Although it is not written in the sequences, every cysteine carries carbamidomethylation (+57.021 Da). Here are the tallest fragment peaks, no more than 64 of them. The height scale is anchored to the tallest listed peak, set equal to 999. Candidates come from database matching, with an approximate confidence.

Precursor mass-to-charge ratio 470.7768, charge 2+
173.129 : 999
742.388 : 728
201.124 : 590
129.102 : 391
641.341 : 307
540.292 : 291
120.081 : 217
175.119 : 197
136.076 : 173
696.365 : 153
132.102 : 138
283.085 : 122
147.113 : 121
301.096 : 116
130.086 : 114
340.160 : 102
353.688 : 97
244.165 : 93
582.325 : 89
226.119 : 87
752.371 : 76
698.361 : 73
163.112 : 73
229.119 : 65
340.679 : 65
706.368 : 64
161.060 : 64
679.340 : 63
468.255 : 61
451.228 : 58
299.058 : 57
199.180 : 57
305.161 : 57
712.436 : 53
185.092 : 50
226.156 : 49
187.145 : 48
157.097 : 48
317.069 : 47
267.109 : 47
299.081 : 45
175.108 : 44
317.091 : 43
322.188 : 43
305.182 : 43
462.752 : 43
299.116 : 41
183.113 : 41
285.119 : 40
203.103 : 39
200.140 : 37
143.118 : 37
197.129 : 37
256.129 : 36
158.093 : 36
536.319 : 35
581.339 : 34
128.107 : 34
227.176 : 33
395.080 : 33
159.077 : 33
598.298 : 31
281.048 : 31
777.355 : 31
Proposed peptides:
1. DLKPQNLL, doubtful
2. DLKPQNIL, doubtful
3. DIKPQNLL, doubtful
Labelled peaks for the leading candidate: 132.10 y1 | 201.12 a2 | 227.18 y2-H2O | 229.12 b2 | 582.33 b5 | 679.34 b6-NH3 | 696.37 b6 | 712.44 y6

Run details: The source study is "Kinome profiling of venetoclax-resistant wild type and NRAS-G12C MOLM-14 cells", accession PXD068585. The sample analysed here came from Homo sapiens. The peptides result from digestion with trypsin. Tandem mass spectra were obtained on Q Exactive HF by means of HCD fragmentation.